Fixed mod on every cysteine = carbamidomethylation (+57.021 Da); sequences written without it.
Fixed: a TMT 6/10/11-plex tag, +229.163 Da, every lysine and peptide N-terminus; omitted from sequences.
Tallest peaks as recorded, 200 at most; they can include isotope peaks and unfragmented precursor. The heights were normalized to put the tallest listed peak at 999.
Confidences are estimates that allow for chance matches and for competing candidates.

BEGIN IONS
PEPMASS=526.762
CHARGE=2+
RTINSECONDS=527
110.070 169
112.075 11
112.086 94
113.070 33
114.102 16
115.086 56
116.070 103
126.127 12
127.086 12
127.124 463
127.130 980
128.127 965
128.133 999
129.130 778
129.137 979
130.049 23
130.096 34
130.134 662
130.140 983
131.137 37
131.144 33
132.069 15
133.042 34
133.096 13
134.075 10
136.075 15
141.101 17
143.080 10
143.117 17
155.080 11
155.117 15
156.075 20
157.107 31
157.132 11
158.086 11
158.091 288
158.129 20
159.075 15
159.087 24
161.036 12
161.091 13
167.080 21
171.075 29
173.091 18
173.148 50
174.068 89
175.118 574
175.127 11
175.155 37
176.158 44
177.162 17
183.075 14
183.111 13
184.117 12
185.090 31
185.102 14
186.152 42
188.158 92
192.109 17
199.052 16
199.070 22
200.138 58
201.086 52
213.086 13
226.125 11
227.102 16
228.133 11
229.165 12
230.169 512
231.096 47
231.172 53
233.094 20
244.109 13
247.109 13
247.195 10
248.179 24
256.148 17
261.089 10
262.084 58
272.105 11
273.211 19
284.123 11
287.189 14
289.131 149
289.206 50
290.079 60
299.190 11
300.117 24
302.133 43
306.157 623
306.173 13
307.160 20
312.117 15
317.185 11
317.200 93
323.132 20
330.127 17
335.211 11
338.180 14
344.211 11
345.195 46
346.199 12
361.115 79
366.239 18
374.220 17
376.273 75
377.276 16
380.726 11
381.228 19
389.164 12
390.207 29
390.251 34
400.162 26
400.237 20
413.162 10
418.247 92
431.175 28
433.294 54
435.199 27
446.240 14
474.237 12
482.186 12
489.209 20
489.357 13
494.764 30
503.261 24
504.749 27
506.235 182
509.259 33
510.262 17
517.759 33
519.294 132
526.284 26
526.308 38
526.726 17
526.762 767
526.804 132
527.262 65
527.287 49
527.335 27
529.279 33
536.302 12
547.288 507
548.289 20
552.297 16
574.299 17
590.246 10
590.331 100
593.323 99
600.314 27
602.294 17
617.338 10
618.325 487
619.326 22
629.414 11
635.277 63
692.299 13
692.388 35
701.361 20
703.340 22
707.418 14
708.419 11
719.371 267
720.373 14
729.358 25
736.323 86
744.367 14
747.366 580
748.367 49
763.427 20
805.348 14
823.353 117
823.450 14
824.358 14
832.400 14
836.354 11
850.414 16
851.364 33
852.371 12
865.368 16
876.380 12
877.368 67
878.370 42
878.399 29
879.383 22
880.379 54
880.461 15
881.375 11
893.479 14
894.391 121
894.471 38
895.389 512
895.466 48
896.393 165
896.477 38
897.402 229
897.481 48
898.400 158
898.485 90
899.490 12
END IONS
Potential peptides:
  STEAEMR, 99%
Formula: C39[13C]4H74N11[15N]O16S
Calculated monoisotopic mass: 1051.5171 Da
Explained intensity: 73%
Backbone bonds with an ion: 6 of 6
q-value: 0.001
Measured neutral mass: 1051.509 Da
Peptide ends: one end was not made by the enzyme
Assignments: 128.133 = tag reporter; 130.140 = tag reporter; 127.130 = tag reporter; 129.137 = tag reporter; 128.127 = tag reporter; 129.130 = tag reporter; 526.762 = p++; 130.134 = tag reporter; 306.157 = y2; 747.366 = b5; 175.118 = y1; 230.169 = whole tag; 547.288 = b3; 618.325 = b4; 127.124 = tag reporter; 158.091 = y1-NH3; 719.371 = a5; 506.235 = y4; 289.131 = y2-NH3; 519.294 = a3; 590.331 = a4; 112.086 = immonium R-NH3; 317.200 = b1; 418.247 = b2; 736.323 = y6; 527.262 = p++ iso1; 635.277 = y5; 231.172 = whole tag iso1; 201.086 = int. EA; 289.206 = a1; 748.367 = b5 iso1; 231.096 = int. TE; 302.133 = int. TEA; 131.137 = tag reporter; 390.251 = a2; 529.279 = b3-H2O; 131.144 = tag reporter; 517.759 = p-H2O++; 157.107 = y1-H2O; 878.399 = b6; 431.175 = int. TEAE; 435.199 = y3; 600.314 = b4-H2O; 729.358 = b5-H2O; 619.326 = b4 iso1; 307.160 = y2 iso1; 548.289 = b3 iso1; 400.237 = b2-H2O; 489.209 = y4-NH3; 233.094 = int. EM-CO; 173.091 = int. EA-CO; 330.127 = int. EAE; 850.414 = a6; 312.117 = int. EAE-H2O; 183.075 = int. EA-H2O; 720.373 = a5 iso1; 213.086 = int. TE-H2O; 126.127 = tag reporter; 284.123 = int. TEA-H2O; 261.089 = int. EM

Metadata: Peptides were generated by digestion with trypsin. The method of fragmentation was HCD.